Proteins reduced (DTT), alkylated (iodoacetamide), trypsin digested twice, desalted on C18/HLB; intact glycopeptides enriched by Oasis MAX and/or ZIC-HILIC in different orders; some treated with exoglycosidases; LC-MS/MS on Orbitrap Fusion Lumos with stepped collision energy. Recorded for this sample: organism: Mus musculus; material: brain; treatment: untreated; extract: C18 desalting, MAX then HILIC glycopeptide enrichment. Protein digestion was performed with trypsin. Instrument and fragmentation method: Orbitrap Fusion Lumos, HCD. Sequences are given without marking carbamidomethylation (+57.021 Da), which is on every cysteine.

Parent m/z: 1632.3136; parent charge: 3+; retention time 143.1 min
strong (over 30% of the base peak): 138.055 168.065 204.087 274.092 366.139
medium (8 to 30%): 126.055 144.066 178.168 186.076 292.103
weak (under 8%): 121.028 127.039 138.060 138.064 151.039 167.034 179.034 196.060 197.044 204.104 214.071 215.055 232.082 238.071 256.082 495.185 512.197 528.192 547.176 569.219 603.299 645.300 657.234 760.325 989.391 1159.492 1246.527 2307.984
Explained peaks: none
Best hit: no reliable match